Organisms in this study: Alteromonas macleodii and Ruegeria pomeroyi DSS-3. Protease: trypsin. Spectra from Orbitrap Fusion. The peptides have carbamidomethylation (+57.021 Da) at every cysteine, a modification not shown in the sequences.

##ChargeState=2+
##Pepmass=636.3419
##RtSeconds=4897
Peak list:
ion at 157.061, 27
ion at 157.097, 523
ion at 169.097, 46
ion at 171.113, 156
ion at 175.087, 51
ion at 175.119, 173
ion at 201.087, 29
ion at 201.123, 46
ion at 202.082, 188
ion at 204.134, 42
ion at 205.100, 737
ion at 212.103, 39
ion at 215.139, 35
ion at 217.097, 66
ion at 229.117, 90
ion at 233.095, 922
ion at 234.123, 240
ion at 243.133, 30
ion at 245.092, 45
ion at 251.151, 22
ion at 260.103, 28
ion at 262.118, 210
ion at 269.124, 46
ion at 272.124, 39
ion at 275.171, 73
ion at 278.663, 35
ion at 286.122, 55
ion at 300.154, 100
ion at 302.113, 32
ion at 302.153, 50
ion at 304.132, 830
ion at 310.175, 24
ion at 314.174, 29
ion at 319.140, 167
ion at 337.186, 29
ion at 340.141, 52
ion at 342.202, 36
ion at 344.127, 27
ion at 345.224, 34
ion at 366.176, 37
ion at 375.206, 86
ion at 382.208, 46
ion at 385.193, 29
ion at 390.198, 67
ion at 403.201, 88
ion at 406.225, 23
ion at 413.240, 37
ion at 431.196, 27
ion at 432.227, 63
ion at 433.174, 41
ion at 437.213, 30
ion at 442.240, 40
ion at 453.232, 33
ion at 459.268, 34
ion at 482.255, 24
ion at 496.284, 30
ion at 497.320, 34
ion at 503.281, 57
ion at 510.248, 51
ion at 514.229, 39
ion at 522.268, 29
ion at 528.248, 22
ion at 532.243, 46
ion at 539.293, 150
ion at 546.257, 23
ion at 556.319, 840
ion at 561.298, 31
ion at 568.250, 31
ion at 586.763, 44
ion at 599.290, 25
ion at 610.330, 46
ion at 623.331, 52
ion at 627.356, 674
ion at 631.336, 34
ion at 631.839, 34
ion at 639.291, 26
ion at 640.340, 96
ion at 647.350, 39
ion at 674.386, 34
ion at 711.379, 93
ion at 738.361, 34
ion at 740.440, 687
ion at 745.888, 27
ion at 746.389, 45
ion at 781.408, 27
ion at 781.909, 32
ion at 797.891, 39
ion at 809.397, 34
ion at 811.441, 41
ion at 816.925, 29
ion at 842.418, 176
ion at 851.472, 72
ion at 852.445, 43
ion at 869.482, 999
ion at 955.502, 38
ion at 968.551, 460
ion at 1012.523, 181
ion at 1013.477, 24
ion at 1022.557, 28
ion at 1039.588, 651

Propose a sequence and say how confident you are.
{"TMAVELAPNGIR": "secure, 99%"}

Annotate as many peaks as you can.
169.097 (AP internal); 171.113 (AV internal); 175.119 (y1); 201.123 (VE-CO internal); 205.100 (a2); 212.103 (PN internal); 215.139 (EL-CO internal); 229.117 (VE internal); 233.095 (b2); 243.133 (EL internal); 269.124 (PNG internal); 286.122 (b3-H2O); 300.154 (AVE internal); 302.153 (MAV internal); 304.132 (b3); 342.202 (VEL internal); 345.224 (y3); 375.206 (a4); 382.208 (PNGI internal); 385.193 (b4-H2O); 403.201 (b4); 413.240 (AVEL internal); 431.196 (MAVE internal); 442.240 (y4-NH3); 459.268 (y4); 514.229 (b5-H2O); 532.243 (b5); 539.293 (y5-NH3); 556.319 (y5); 610.330 (y6-NH3); 627.356 (y6); 740.440 (y7); 851.472 (y8-H2O); 869.482 (y8); 968.551 (y9); 1022.557 (y10-NH3); 1039.588 (y10)
Likely interfering peptide: NFGIMAHIDAGK, charge 2, m/z 637.32; its peaks: 204.134 (y2); 262.118 (b2); 275.171 (y3); 319.140 (b3); 390.198 (y4); 432.227 (b4); 503.281 (y5); 640.340 (y6); 711.379 (y7); 842.418 (y8); 955.502 (y9); 1012.523 (y10)